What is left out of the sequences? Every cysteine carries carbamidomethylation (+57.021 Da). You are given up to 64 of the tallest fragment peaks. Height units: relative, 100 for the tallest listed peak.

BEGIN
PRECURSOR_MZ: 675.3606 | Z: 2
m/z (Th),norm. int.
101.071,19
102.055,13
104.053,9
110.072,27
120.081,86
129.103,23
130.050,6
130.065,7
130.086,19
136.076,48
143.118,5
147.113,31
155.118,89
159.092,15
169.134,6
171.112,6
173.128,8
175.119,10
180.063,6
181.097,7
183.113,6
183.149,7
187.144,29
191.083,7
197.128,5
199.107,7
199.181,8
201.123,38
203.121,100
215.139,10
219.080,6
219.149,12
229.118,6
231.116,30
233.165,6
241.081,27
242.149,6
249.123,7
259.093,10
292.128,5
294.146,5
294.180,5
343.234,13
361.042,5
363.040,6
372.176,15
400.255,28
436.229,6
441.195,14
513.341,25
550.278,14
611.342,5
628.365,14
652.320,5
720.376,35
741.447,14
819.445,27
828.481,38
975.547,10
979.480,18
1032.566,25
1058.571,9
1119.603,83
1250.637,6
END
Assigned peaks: 203.121 a2 | 120.081 Imm-F | 1119.603 y11 | 828.481 y8 | 201.123 int SL | 147.113 y1 | 231.116 b2 | 400.255 y4 | 513.341 y5 | 1032.566 y10 | 129.103 y1-H2O | 130.086 y1-NH3 | 628.365 y6 | 741.447 y7 | 343.234 y3 | 975.547 y9 | 104.053 Imm-M | 173.128 int SL-CO | 191.083 int MS-CO | 219.080 int MS | 1250.637 y12 | 183.113 int SL-H2O | 171.112 int LG | 229.118 int LD | 169.134 int PV-CO | 143.118 int LG-CO | 292.128 int SGF | 611.342 y6-NH3 | 197.128 int PV
Best hit: VMSGFSLDLGPVK (0.99)
Molecular formula: C61H100N14O18S; Theoretical neutral mass: 1348.7061 Da; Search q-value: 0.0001; Species: Danio rerio; Observed mass: 1348.707 Da; Order not fixed by the main ion series: P11-V12

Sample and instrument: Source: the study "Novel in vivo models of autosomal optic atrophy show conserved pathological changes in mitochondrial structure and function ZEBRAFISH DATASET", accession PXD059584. Species of origin: Danio rerio. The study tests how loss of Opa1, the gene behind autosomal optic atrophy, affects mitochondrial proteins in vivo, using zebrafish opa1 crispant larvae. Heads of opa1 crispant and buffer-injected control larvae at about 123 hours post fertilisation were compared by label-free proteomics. Sample details: material: larval heads. Proteolytic enzyme: trypsin. Mass spectrometer used: Q Exactive. Multiply charged fragments may be listed at their singly charged m/z, since the data were charge-deconvoluted.